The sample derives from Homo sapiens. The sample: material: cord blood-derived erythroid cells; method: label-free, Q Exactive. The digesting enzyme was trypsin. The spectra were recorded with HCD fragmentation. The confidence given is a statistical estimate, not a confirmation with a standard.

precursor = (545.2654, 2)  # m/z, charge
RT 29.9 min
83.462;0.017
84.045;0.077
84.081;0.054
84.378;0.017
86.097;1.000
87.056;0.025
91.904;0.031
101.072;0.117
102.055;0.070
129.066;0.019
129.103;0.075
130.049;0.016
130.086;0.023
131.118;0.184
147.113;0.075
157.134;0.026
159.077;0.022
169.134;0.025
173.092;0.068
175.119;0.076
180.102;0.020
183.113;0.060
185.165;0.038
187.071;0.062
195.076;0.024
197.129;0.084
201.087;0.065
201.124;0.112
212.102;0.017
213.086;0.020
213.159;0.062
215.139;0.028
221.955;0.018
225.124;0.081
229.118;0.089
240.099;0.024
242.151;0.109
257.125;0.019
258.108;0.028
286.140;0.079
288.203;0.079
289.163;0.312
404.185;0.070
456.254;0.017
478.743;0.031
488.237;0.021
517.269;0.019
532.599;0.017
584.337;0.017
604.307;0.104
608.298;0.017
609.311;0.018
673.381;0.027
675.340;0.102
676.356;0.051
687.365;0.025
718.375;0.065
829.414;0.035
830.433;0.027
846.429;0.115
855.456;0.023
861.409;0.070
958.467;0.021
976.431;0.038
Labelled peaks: immonium L/I (86.097), y2 (289.163), a2 (201.124), y5 (604.307), y6 (675.340), b2 (229.118), b3 (286.140), immonium E-H2O (84.045), y1 (175.119), y3 (404.185), immonium E (102.055), y8 (861.409), internal-EA-CO (173.092), internal-EA (201.087), internal-GE (187.071), y9 (976.431), internal-GEA (258.108), immonium N (87.056), internal-GEA-H2O (240.099), internal-AS (159.077), y4 (517.269)
Assignment: LDGEASIN[Deamidated]NR
Match probability: 0.90
Modifications: deamidation on N8; Elemental formula: C43H72N14O19; Bonds covered: 9 of 9; Stretches of unproven order: none